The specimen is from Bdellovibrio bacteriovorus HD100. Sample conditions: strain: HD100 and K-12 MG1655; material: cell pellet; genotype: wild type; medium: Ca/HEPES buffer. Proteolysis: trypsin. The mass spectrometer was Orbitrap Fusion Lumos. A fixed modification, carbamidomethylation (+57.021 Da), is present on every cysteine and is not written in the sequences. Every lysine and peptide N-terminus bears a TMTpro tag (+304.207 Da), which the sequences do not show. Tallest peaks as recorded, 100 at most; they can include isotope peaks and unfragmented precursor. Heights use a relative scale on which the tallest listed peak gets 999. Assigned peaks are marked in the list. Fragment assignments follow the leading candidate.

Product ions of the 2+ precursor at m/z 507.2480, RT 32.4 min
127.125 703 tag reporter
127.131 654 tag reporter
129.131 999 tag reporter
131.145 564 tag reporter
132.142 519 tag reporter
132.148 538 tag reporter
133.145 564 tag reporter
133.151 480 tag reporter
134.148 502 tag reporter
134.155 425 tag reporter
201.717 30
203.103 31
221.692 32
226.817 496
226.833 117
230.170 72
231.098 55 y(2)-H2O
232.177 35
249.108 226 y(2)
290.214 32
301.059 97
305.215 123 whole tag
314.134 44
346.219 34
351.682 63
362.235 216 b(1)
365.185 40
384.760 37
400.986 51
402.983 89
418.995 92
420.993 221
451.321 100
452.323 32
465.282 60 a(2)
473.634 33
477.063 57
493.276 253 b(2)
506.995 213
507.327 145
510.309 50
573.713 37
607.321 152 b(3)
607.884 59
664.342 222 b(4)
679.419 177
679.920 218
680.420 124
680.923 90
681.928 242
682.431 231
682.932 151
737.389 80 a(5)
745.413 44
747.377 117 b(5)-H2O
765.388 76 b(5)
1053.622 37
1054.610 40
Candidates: {"GMNGTTE": "good, 95%"}
Matched intensity: 67%; Stretches of unproven order: T6-E7